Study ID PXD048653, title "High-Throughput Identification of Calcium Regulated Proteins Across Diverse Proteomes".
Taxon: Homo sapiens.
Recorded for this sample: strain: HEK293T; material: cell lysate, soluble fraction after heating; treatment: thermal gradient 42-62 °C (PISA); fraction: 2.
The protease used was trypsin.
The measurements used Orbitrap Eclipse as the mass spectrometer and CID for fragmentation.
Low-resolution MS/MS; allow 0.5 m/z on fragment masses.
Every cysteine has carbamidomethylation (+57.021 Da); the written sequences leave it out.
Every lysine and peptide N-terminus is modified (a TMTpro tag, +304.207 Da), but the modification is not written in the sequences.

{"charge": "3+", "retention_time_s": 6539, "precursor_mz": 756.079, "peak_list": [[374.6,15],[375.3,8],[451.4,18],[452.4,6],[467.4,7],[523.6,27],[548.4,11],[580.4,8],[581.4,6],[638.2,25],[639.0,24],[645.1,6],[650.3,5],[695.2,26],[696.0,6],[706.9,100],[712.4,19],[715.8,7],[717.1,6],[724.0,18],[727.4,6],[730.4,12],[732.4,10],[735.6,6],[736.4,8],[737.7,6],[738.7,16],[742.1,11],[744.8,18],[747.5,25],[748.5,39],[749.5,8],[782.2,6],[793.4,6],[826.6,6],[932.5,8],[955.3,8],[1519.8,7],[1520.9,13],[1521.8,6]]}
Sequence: LEQGQ(+0.98)AIDDLMPAQK [0.65]; else LEQ(+0.98)GQAIDDLMPAQK [0.10]
Measured neutral mass: 2265.215 Da
Peak assignments, taking the likeliest candidate:
y4²⁺ 374.6
y1 451.4
y1 iso1 452.4
b7²⁺ 523.6
b9²⁺ 638.2
y3 650.3
b10²⁺ 695.2
y4-NH3 730.4
b4 732.4
y4 747.5
b6 932.5
b11 1519.8